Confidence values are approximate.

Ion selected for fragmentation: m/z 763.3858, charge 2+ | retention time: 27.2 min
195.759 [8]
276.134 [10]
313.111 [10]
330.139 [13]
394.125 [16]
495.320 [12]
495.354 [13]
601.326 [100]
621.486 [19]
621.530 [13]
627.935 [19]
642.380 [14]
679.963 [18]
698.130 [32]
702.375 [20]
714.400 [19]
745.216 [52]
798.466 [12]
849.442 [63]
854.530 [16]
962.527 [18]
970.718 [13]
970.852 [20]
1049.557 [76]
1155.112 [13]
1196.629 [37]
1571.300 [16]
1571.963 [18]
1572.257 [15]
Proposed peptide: SNQFSIFTPQQTK
P(correct): 99%
Mods: none | Molecular formula: C68H104N18O22 | Theoretical neutral mass: 1524.7573 Da | Error: -0.1 ppm | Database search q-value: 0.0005 | Protein's organism: Spironucleus salmonicida | Precursor neutral mass: 1524.757 Da
Peak labels: 601.326 -> y5+ | 1049.557 -> y9+ | 849.442 -> y7+ | 1196.629 -> y10+ | 702.375 -> y6+ | 962.527 -> y8+ | 330.139 -> b3+ | 276.134 -> internal QF | 313.111 -> b3-NH3+

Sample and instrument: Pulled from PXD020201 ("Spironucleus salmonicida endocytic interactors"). The sample derives from Spironucleus salmonicida. Recorded for this sample: extract: native anti-HA co-immunoprecipitation eluate. The protease used was trypsin. Recorded on Orbitrap Fusion Lumos.